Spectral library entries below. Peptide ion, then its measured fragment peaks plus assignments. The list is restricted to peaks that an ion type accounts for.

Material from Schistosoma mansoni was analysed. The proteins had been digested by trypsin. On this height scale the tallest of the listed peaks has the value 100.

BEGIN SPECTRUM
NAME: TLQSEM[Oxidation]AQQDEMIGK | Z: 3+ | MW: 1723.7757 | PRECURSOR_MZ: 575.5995
           m/z    Abundance %     assignment
       129.102             38         y1-H2O
       130.087              8         y1-NH3
       147.112             15             y1
       186.125             10         y2-H2O
       187.144            100             a2
       204.134             51             y2
       215.139             21             b2
       317.218             23             y3
       373.137              6   internal QDE
       376.118              5   internal DEM
       448.261             11             y4
       504.175              5  internal QDEM
       559.290              6         y5-H2O
       577.302             36             y5
       692.327             24             y6
       706.305              7             b6
       803.366             20         y7-NH3
       820.388             23             y7
       931.414             17         y8-NH3
END SPECTRUM
Posterior probability: 0.99

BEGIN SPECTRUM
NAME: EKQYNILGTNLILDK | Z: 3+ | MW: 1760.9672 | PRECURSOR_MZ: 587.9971
           m/z    Abundance %     assignment
       129.102             85         y1-H2O
       130.086             22         y1-NH3
       136.076             35         imm(Y)
       147.113             39             y1
       199.181             13 internal IL-CO
       227.176             10    internal IL
       240.134             18         b2-H2O
       262.140             23             y2
       273.120             16   internal GTN
       292.129              6    internal QY
       341.220              8   internal NIL
       358.209             14             a3
       368.194             15         b3-H2O
       375.224             32             y3
       386.203             40             b3
       488.308             28             y4
       601.393             11             y5
       645.301             12         b5-H2O
       646.284             11         b5-NH3
       663.312             17             b5
       715.435             15             y6
       758.384             32         b6-H2O
       776.395             33             b6
       816.484             14             y7
       855.498             23         y8-H2O
       873.503            100             y8
       986.589             36             y9
END SPECTRUM
Posterior probability: 0.99

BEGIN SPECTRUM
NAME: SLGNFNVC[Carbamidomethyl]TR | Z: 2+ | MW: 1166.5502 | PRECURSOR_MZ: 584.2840
           m/z    Abundance %     assignment
        86.097             67       imm(L/I)
        87.056             13         imm(N)
       120.081             24         imm(F)
       158.093              3         y1-NH3
       173.128             92             a2
       175.119             18             y1
       201.124             17             b2
       258.145              3             b3
       262.119              5    internal NF
       276.167              6             y2
       319.141              3   internal GNF
       419.169              3         y3-NH3
       436.197             30             y3
       535.266             19             y4
       632.282              5         y5-NH3
       649.309             45             y5
       796.380             30             y6
       910.420             14             y7
       950.413             22         y8-NH3
       967.440            100             y8
END SPECTRUM
Posterior probability: 0.99